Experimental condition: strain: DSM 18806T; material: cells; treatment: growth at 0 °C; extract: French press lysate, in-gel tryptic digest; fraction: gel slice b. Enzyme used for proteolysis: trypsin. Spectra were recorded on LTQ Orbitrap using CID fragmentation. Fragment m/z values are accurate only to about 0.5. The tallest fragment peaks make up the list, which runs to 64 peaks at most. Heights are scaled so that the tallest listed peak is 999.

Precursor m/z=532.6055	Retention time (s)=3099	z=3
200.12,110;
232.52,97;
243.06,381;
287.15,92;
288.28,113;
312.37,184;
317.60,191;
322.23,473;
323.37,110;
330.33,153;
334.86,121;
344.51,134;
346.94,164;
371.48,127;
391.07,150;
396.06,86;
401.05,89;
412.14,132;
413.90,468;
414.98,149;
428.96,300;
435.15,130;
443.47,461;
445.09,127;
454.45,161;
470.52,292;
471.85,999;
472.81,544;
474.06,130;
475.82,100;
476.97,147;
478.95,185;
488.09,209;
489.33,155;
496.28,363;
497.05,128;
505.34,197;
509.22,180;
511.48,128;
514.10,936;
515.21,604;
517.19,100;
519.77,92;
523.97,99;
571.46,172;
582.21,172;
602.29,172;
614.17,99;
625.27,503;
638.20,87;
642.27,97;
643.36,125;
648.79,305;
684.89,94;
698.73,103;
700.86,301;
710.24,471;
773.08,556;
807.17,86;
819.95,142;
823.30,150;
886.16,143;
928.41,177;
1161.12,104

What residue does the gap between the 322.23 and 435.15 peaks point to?
For a gap of 112.92, the match is leucine or isoleucine (L/I), with residue mass 113.08.

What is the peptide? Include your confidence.
AQM(ox)PDTLLQM(ox)LFR, probability 99%

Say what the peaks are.
y2 at 322.23 | y3 at 435.15 | y4 at 582.21 | y5 at 710.24 | y6 at 823.30 | y6++ at 412.14 | y10++ at 625.27 | y11++ at 698.73 | b2 at 200.12 | b3 at 346.94 | b7 at 773.08 | b8 at 886.16 | b8++ at 443.47 | b11++ at 638.20

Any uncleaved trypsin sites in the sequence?
None.